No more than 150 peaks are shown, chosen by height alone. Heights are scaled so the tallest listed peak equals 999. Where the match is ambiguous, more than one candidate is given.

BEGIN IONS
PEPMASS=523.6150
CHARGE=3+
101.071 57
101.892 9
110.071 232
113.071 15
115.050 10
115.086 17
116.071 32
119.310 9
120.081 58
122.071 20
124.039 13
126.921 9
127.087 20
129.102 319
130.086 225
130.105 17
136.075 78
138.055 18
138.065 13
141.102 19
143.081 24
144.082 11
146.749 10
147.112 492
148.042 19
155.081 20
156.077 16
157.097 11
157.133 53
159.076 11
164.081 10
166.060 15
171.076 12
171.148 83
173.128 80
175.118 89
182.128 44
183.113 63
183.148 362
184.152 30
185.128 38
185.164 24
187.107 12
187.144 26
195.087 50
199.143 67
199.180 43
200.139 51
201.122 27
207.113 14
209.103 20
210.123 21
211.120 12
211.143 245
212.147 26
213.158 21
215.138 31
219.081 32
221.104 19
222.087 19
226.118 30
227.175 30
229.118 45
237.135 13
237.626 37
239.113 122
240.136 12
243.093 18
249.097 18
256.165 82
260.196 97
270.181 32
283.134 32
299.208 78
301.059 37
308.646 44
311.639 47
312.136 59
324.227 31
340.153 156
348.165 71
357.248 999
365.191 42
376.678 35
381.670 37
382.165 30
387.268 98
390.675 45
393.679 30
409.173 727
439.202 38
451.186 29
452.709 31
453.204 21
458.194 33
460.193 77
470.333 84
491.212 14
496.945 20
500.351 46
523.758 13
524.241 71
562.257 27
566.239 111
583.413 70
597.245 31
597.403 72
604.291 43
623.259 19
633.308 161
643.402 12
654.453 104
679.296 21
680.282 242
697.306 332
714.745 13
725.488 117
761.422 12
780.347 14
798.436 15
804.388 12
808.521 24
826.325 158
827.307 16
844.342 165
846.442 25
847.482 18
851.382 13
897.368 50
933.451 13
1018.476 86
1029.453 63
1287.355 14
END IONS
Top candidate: QVHAM(ox)GGM(ox)AALIPIK
Estimated confidence: firm
Mods: oxidation on M5 and oxidation on M8
Formula: C68H117N19O19S2
Monoisotopic mass: 1567.8215 Da
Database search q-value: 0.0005
Source protein: Malate synthase (DASC09_033180, A0AAV5QMI8)
Position in protein: 331-345
Neutral mass: 1567.823 Da
Explained peaks: a1 (101.071), Imm-H (110.071), int(GG) (115.050), int(AA-CO) (115.086), y1-H2O (129.102), y1-NH3 (130.086), y1-H2O isotope (130.105), int(AA) (143.081), y1 (147.112), int(AL-CO) (157.133), int(IP-CO) (183.148), int(IP-CO) isotope (184.152), int(AL) (185.128), int(LI-CO) (199.180), a2 (200.139), int(HA) (209.103), b2-H2O (210.123), int(IP) (211.143), int(IP) isotope (212.147), int(AM(ox)) (219.081), int(LI) (227.175), int(VH) (237.135), int(AAL) (256.165), y2 (260.196), b6-H2O^2 (311.639), b6-NH3^2 (312.136), int(LIP) (324.227), b7-H2O^2 (340.153), b3-NH3 (348.165), y3 (357.248), b3 (365.191), b9^2 (458.194), y4 (470.333), b5-NH3 (566.239), y5 (583.413), b6-NH3 (623.259), b7-CH4SO (633.308), y6 (654.453), b7-H2O (679.296), b7-NH3 (680.282), b7 (697.306), y7 (725.488), b8-CH4SO (780.347), y8-CH4SO (808.521), b8-H2O (826.325), b8-NH3 (827.307), b8 (844.342), b9-CH4SO (851.382), b9-H2O (897.368)

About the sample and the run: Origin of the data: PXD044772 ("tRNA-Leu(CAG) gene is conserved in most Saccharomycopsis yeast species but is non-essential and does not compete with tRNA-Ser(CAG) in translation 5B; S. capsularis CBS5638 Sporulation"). Species of origin: Saccharomycopsis capsularis. The protease here was trypsin. MS used: Q Exactive. The peak lists were processed by MaxQuant, which moves fragments of known charge to their 1+ m/z.